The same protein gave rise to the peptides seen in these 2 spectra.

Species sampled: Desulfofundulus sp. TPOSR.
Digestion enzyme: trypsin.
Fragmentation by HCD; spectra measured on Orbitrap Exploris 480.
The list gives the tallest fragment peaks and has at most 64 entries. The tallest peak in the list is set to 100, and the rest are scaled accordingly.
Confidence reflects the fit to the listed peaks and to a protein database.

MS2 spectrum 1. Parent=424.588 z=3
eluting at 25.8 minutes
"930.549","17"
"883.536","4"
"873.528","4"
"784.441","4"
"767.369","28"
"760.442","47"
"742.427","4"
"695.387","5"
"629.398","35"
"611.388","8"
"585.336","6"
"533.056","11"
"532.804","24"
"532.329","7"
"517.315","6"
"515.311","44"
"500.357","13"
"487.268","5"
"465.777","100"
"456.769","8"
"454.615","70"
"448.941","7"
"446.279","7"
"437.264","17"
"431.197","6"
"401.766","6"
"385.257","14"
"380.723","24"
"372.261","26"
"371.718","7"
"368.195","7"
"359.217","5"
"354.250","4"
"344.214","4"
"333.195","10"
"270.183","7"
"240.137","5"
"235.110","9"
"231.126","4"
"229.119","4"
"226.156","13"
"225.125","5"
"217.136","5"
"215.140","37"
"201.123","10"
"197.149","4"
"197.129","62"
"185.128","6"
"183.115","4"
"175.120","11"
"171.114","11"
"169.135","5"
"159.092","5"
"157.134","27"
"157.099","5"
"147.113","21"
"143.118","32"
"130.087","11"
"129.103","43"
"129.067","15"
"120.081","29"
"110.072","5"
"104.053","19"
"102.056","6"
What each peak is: 147.113 (y1), 372.261 (y3), 500.357 (y4), 629.398 (y5), 760.442 (y6), 380.723 (y6++), 873.528 (y7), 437.264 (y7++), 930.549 (y8), 465.777 (y8++), 515.311 (y9++), 129.103 (y1-H2O), 130.087 (y1-NH3), 354.250 (y3-H2O), 611.388 (y5-H2O), 742.427 (y6-H2O), 371.718 (y6-H2O++), 456.769 (y8-H2O++), 225.125 (b2-H2O), 102.056 (a1), 215.140 (a2), 143.118 (internal GL-CO), 157.099 (internal VG), 171.114 (internal GL), 226.156 (internal KP), 270.183 (internal IVG), 431.197 (internal GLME), 104.053 (imm M)
Proposed peptides:
- EIVGLMEKPKK (confident)

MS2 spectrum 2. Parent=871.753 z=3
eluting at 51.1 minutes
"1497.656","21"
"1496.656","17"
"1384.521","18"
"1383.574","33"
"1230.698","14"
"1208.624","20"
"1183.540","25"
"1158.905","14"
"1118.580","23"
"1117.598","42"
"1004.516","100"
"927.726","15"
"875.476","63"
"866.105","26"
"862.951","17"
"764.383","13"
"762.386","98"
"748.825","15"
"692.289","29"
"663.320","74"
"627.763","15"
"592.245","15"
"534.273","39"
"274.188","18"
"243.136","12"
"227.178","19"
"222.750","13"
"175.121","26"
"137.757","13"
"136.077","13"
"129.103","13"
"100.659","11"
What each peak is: 175.121 (y1), 274.188 (y2), 534.273 (y4), 663.320 (y5), 762.386 (y6), 875.476 (y7), 1004.516 (y8), 1117.598 (y9), 1230.698 (y10), 592.245 (b10++), 627.763 (b11++), 1383.574 (b12), 692.289 (b12++), 1496.656 (b13), 748.825 (b13++), 764.383 (y13-H2O++), 227.178 (internal LL), 243.136 (internal EL), 136.077 (imm Y), 1497.656 (b13 M+1)
Proposed peptides:
- YMNKADMVDDAELLELVEMEVR (confident)

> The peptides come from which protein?
Elongation factor Tu (tuf, A0A1M6M036, Desulfofundulus thermosubterraneus).

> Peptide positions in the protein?
YMNKADMVDDAELLELVEMEVR (134-155), EIVGLMEKPKK (249-259).

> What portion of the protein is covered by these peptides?
Of 400 residues, they cover 33 (8%).